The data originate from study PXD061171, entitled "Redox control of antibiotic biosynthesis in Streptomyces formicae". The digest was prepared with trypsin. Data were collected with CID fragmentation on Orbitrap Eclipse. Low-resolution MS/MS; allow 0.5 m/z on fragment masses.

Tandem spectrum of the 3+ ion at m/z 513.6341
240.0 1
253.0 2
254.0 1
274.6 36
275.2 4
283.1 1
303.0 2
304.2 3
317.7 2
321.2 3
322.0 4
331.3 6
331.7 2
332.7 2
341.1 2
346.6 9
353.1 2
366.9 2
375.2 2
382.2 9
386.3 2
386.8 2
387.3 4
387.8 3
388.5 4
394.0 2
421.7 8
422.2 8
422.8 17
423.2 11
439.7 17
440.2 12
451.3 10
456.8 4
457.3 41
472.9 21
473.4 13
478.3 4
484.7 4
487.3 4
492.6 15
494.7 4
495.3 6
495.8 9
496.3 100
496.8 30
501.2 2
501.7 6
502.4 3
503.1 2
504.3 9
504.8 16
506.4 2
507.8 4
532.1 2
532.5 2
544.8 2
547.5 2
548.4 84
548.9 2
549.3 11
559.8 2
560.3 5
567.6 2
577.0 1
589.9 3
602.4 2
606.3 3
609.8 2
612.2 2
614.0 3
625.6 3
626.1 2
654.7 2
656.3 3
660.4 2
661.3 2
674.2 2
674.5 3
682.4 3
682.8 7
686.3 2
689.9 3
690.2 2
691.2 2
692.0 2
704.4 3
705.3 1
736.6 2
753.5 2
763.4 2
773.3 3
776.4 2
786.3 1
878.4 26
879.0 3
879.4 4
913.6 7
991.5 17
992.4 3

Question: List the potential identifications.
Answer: [+304.2071]-C[+57.0215]NLADLPK[+304.2071]
P(correct): 95%

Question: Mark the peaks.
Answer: y2^2+ at 274.6, b3^2+ at 346.6, b4^2+ at 382.2, b5^2+ at 439.7, y1 at 451.3, b6^2+ at 496.3, y2 at 548.4, b4 at 763.4, y4 at 776.4, b5 at 878.4, b6 at 991.5, b6 iso1 at 992.4

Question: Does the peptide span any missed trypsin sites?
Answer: Zero missed sites.

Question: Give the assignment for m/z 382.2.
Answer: At m/z 382.2: b4^2+, corresponding to the first 4 residues (CNLA), charge 2+.

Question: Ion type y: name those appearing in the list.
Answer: y1, y2 and y4.